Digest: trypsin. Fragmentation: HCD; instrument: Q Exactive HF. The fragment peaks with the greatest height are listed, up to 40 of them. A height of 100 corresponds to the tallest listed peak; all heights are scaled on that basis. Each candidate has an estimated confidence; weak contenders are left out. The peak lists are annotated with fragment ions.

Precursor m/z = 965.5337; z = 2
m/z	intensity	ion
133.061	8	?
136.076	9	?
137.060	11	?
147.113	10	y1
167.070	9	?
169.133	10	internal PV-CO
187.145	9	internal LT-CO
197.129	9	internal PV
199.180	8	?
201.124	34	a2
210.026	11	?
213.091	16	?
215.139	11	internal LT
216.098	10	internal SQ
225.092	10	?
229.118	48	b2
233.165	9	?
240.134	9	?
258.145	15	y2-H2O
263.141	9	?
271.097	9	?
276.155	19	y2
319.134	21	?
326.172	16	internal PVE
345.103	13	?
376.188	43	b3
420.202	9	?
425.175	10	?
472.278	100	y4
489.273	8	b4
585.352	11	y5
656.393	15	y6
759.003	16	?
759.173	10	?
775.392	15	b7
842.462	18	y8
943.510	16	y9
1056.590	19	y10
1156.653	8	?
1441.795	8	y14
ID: DLFISQAVLTGEALPVEK
How sure: 99%
Other possibilities: none in contention
Monoisotopic mass: 1929.0459 Da
Intensity explained: 68%
Cleavages seen: 12 of 17
Neutral mass: 1929.053 Da
Order not fixed by the main ion series: D1-L2, S5-A7, G11-E12, P15-V16